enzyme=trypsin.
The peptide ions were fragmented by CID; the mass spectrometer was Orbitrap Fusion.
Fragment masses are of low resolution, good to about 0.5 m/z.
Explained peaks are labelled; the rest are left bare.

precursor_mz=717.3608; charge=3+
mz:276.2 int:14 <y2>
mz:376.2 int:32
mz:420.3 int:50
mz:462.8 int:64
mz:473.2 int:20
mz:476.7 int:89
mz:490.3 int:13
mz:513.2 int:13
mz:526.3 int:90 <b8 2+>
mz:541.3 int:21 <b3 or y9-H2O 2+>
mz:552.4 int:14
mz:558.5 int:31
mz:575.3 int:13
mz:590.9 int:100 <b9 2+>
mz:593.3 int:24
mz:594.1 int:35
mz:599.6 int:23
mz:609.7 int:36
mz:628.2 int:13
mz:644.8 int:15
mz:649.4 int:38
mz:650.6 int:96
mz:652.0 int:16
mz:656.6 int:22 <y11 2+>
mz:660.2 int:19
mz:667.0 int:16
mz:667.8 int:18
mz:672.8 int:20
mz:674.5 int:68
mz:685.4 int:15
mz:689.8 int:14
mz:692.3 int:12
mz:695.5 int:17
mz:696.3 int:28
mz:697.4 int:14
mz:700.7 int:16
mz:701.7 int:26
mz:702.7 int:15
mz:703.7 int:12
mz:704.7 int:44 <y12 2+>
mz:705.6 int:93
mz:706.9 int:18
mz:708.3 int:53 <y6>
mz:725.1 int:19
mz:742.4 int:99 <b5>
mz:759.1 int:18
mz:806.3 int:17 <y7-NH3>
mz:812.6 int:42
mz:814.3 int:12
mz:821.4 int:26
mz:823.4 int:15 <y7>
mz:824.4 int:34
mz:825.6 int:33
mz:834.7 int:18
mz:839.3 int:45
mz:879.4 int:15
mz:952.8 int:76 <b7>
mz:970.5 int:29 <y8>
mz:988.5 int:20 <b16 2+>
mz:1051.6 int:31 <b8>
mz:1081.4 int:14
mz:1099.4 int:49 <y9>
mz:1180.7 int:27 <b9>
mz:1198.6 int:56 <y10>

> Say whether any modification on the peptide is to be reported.
Yes. On the peptide: a TMT 6/10/11-plex tag on the N-terminus and oxidation on M10.

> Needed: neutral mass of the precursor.
With 1.00728 as the proton mass, (m/z − 1.00728) × 3 = 2149.061 Da.

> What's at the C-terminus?
It is arginine (R).

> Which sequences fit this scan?
(tmt)-IVVSNPIVEM(ox)DGDEMTR - 0.90; or (tmt)-IVVSNPIVEMDGDEM(ox)TR - 0.05
The site of the modification is ambiguous.

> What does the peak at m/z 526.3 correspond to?
The m/z 526.3 peak is b8 2+, meaning the first 8 residues (IVVSNPIV), charge 2+.

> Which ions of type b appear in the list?
b5, b7, b8, b9 and b16.

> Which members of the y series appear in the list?
y2, y6, y7, y8, y9, y10, y11 and y12.